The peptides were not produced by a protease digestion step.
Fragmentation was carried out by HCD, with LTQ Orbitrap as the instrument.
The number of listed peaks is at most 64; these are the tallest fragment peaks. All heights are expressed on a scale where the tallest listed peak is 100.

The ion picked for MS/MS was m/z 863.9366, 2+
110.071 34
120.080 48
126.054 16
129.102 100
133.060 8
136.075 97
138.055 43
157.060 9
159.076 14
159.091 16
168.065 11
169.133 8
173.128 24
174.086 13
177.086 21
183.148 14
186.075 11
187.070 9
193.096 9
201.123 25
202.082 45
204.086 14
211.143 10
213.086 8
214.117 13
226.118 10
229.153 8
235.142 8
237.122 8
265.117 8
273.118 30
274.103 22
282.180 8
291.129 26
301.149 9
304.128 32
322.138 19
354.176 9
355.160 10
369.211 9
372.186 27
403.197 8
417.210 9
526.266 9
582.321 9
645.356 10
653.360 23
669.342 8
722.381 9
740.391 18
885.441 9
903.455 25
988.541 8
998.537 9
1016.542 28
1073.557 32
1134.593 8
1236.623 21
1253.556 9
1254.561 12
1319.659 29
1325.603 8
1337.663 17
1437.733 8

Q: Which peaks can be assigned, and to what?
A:
136.08 imm Y
159.08 y2-H2O+
173.13 TV-CO internal
174.09 NS-CO internal
177.09 y2+
183.15 PL-CO internal
201.12 TV internal
202.08 NS internal
211.14 PL internal
214.12 VN internal
226.12 b2-NH3+
237.12 YT-CO internal
265.12 YT internal
273.12 y3-H2O+
274.10 y3-NH3+
282.18 PLA internal
291.13 y3+
301.15 VNS internal
304.13 ASY-H2O internal
322.14 ASY internal
354.18 b3-H2O+
355.16 b3-NH3+
369.21 PLAS internal
372.19 b3+
582.32 b5+
645.36 PLASYL internal
653.36 b6+
669.34 b12++
722.38 b7-H2O+
740.39 b7+
885.44 b8-H2O+
903.46 b8+
988.54 a9+
998.54 b9-H2O+
1016.54 b9+
1073.56 b10+
1236.62 b11+
1319.66 b12-H2O+
1337.66 b12+

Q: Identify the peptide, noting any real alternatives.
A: KNEPLASYLGYTVNSA - almost certain, 99%